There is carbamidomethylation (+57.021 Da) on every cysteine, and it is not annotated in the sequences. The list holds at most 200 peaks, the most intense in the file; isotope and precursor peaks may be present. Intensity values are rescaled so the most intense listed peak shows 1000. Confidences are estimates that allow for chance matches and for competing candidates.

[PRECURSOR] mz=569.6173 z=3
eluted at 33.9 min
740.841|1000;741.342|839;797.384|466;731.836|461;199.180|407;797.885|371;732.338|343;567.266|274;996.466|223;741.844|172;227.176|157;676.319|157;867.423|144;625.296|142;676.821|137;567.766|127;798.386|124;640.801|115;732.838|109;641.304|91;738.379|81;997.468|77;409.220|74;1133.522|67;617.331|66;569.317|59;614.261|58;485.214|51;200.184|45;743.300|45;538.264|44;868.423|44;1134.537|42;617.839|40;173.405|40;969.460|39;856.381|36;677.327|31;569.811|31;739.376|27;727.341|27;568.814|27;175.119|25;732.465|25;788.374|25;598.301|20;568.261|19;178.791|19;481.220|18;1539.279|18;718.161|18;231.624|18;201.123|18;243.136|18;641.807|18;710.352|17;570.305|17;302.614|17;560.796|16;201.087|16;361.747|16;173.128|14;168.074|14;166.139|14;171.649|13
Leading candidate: LLEAFHEELSEYAR, 0.99
Formula: C77H115N19O25; Theoretical neutral mass: 1705.8312 Da; Precursor error: -0.6 ppm; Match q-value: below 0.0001; Source protein: NADH:ubiquinone reductase (non-electrogenic) (FEAC_06080, A0A0D8FW41); Location: 222-235; Species: Ferrimicrobium acidiphilum; Measured neutral mass: 1705.830 Da; Residues the ladder does not order: Y12-A13
Ions assigned:
internal LS-28: 173.128
y_1: 175.119
a_2: 199.180
a_2 13C: 200.184
internal EA: 201.087
internal LS: 201.123
b_2: 227.176
internal LE: 243.136
y_3: 409.220
internal EAFH: 485.214
y_4: 538.264
y_9^2: 567.266
y_9^2 13C: 567.766
y_5: 625.296
y_10^2: 640.801
y_10^2 13C: 641.304
y_10^2 13C2: 641.807
y_11^2: 676.319
y_11^2 13C: 676.821
y_11^2 13C2: 677.327
y_12-18^2: 731.836
y_12-18^2 13C: 732.338
y_12-18^2 13C2: 732.838
y_6: 738.379
y_12^2: 740.841
y_12^2 13C: 741.342
y_12^2 13C2: 741.844
y_13-18^2: 788.374
y_13^2: 797.384
y_13^2 13C: 797.885
y_13^2 13C2: 798.386
y_7: 867.423
y_7 13C: 868.423
y_8: 996.466
y_8 13C: 997.468
y_9: 1133.522

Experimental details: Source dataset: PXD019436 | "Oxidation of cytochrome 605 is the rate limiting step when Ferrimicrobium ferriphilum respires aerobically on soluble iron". The sample was prepared from Ferrimicrobium acidiphilum DSM 19497. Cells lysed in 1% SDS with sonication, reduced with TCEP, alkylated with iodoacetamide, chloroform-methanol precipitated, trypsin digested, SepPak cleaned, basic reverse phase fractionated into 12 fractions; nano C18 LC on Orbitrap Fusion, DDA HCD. Sample details: strain: DSM 19497; material: cells. Protein digestion was performed with trypsin. For these measurements the instrument was Orbitrap Fusion and fragmentation was done by HCD.